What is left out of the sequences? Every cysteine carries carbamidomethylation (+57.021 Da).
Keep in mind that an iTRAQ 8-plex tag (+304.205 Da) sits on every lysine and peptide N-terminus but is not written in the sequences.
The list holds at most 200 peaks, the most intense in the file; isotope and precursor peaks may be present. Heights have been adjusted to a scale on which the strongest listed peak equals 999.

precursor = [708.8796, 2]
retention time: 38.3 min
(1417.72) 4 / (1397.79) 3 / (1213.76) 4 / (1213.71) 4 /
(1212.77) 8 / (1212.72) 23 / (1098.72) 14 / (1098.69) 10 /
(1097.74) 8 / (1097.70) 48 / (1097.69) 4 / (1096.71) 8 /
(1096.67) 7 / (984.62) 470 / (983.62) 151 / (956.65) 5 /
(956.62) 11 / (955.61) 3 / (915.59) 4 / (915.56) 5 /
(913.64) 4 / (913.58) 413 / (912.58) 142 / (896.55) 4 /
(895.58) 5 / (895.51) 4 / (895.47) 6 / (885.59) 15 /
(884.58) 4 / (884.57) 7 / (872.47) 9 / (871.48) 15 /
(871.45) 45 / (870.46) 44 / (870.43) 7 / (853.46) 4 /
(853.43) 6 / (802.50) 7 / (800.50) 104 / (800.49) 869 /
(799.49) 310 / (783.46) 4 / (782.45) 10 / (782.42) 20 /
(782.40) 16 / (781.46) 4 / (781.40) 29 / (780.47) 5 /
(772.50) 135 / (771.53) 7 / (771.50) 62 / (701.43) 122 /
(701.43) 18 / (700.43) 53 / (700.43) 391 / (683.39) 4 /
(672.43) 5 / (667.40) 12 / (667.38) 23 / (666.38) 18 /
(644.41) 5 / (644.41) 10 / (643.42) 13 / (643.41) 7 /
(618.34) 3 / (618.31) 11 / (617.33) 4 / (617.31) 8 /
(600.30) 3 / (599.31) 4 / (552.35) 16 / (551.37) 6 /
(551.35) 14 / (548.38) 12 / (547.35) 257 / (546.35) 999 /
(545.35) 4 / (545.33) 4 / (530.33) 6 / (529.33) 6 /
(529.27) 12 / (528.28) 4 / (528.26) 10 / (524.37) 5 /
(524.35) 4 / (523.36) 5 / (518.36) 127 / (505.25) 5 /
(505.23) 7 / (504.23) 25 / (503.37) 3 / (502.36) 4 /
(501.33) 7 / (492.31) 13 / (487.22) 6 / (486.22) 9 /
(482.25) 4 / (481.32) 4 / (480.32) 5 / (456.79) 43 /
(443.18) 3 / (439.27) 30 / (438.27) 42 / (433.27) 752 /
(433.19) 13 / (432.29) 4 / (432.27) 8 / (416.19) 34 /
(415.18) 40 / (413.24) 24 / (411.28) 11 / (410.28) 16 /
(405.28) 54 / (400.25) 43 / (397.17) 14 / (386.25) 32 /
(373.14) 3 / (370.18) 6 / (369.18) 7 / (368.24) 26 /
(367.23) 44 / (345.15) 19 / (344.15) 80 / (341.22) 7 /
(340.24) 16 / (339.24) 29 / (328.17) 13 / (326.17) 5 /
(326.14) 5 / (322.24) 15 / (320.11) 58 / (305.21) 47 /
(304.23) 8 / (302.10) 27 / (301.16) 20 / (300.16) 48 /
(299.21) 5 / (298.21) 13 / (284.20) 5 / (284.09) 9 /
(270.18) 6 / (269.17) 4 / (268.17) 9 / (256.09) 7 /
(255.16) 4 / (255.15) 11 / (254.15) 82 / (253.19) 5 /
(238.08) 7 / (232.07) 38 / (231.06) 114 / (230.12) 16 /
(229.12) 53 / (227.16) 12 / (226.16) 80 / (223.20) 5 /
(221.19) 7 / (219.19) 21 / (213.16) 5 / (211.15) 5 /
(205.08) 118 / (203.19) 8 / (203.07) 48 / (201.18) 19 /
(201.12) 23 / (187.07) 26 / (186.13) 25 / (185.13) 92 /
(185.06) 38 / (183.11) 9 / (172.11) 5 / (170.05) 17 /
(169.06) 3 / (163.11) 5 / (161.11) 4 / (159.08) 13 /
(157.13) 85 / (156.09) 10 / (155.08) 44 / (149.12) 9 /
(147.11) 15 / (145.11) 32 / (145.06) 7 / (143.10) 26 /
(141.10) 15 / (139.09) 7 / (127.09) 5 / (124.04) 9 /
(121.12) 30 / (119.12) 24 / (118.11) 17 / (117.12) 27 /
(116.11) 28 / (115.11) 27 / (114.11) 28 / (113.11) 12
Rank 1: QLPGVLALDDA as its M+1 isotope (tentative, 55%)
Peak annotations: 113.11 reporter, 114.11 reporter, 115.11 reporter, 116.11 reporter, 117.12 reporter, 118.11 reporter, 119.12 reporter, 121.12 reporter, 127.09 int PG-CO, 155.08 int PG, 156.09 int PG isotope, 157.13 int LA-CO, 185.13 int LA, 186.13 int LA isotope, 187.07 y2-H2O, 201.12 int LD-CO, 203.07 int DD-CO, 205.08 y2, 211.15 int LP, 213.16 int VL, 229.12 int LD, 230.12 int LD isotope, 231.06 int DD, 232.07 int DD isotope, 254.15 int PGV, 255.15 int PGV isotope, 268.17 int LPG, 269.17 int LPG isotope, 270.18 int GVL, 284.20 int VLA, 298.21 int LAL, 299.21 int LAL isotope, 300.16 int ALD, 301.16 int ALD isotope, 302.10 y3-H2O, 305.21 whole tag, 320.11 y3, 341.22 int GVLA, 344.15 int LDD, 345.15 int LDD isotope, 367.23 int LPGV, 405.28 a1, 413.24 int LALD, 415.18 y4-H2O, 433.19 y4, 433.27 b1, 438.27 int PGVLA, 486.22 y5-H2O, 504.23 y5, 505.23 y5 isotope, 518.36 a2, 529.33 b2-NH3, 530.33 b2-NH3 isotope, 546.35 b2, 547.35 b2 isotope, 551.35 int PGVLAL, 552.35 int PGVLAL isotope, 599.31 y6-H2O, 600.30 y6-H2O isotope, 617.31 y6, 618.31 y6 isotope, 643.42 b3, 644.41 b3 isotope, 672.43 a4, 683.39 b4-NH3, 700.43 b4, 701.43 b4 isotope, 701.43 b4 isotope, 771.50 a5, 772.50 a5 isotope, 782.45 b5-NH3, 783.46 b5-NH3 isotope, 799.49 b5, 800.49 b5 isotope, 800.50 b5 isotope, 870.46 y9, 871.45 y9 isotope, 871.48 y9 isotope, 872.47 y9 2nd isotope, 884.58 a6, 885.59 a6 isotope, 895.58 b6-NH3, 912.58 b6, 913.58 b6 isotope, 955.61 a7, 956.62 a7 isotope, 983.62 b7, 984.62 b7 isotope, 1096.71 b8, 1097.70 b8 isotope, 1098.69 b8 2nd isotope, 1098.72 b8 2nd isotope

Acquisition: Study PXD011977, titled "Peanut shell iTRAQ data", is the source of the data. The sample was taken from Arachis hypogaea. Experimental condition: run type: fraction series; material: shell; extract: high-pH reversed-phase peptide fraction; itraq channels: mixed treatment conditions. The protease here was trypsin. Which instrument? TripleTOF 5600.